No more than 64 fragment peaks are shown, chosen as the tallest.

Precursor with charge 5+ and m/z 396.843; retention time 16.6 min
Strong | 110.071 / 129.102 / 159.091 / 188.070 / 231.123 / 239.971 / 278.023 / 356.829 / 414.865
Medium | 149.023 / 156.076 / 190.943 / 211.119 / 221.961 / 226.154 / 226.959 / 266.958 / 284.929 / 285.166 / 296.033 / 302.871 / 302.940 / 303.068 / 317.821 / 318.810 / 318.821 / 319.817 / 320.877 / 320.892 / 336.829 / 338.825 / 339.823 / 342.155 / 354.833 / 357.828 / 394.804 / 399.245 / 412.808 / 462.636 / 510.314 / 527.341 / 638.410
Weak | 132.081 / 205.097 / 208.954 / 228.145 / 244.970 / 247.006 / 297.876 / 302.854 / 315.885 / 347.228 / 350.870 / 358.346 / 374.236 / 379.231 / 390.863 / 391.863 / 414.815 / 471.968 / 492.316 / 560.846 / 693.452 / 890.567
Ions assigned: 205.10 y1 +W, 342.16 y2 +H, 228.15 b2 +AR, 285.17 b3 +G, 510.31 b5 +PK, 638.41 b6 +K, 471.97 b13³⁺, 211.12 b2-NH3, 379.23 b7-H2O²⁺, 110.07 imm(H), 159.09 imm(W)
Shortlist: {"ARGPKKHLKRVAAPKHW": "probable, 90%"}
Modifications: none | Molecular formula: C91H150N32O18 | Theoretical neutral mass: 1979.1806 Da | Explained intensity: 18% | Backbone bonds with an ion: 7 of 16 | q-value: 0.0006 | Order not shown by the fragments: A1-R2, P4-K5, H7-A13, P14-K15

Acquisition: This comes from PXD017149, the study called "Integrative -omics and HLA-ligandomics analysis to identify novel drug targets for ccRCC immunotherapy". The sample is from Homo sapiens. HLA ligandomics of clear cell renal cell carcinoma tumors, paired non-tumor kidney tissue and benign tissues was used to find tumor-exclusive HLA-presented peptides. These were intersected with ccRCC-enriched pathway genes from transcriptomics to propose immunotherapy targets. HLA class I (W6/32) and class II (Tü39, L243) peptide complexes immunoaffinity purified from tissue; peptides analysed by reversed-phase nanoLC-MS/MS on LTQ Orbitrap, five technical replicates per sample; Proteome Discoverer search, unspecific cleavage, 5% FDR. The sample: material: tumor tissue; clinical group: clear cell renal cell carcinoma; extract: HLA class II peptides (Tü39 and L243 immunoprecipitation). These peptides were analyzed without prior protease digestion. Instrument: LTQ Orbitrap (fragmentation by HCD).